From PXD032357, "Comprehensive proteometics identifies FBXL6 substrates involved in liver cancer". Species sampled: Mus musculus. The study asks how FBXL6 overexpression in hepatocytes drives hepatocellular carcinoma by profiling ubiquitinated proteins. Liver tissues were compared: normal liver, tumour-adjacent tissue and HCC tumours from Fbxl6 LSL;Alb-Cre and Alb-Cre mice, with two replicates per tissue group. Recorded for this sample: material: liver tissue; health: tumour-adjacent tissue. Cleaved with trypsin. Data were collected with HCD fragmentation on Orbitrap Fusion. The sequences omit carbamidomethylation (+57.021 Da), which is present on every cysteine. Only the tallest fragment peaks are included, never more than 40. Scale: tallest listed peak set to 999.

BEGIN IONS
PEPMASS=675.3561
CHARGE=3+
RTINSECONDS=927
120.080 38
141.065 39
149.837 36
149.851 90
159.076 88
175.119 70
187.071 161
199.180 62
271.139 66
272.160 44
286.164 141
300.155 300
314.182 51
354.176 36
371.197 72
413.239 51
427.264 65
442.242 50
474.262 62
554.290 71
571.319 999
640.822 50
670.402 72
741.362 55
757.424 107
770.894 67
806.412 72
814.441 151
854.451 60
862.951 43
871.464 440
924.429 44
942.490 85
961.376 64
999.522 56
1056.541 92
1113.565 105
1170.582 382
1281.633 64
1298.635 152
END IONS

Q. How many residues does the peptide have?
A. A total of 21 residues.

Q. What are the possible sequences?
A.
  GEIIAK(+114.04)QGGGGAGGSVPGIER: high, 99%

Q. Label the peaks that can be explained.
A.
| m/z | ion |
|---|---|
| 159.08 | a2 |
| 175.12 | y1 |
| 187.07 | b2 |
| 272.16 | a3 |
| 286.16 | y5 2+ |
| 300.16 | b3 |
| 314.18 | int(AK(+114.04)) |
| 413.24 | b4 |
| 427.26 | int(IAK(+114.04)) |
| 442.24 | int(AK(+114.04)Q) |
| 474.26 | y4 |
| 554.29 | y5-NH3 |
| 571.32 | y5 |
| 640.82 | y15-H2O 2+ |
| 757.42 | y7 |
| 770.89 | y16 2+ |
| 806.41 | y17 2+ |
| 814.44 | y8 |
| 862.95 | y18 2+ |
| 871.46 | y9 |
| 999.52 | y11 |
| 1056.54 | y12 |
| 1113.57 | y13 |
| 1170.58 | y14 |
| 1298.64 | y15 |

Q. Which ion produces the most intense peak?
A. The identity of the m/z 571.319 peak is y5: the last 5 residues (PGIER), charge 1+.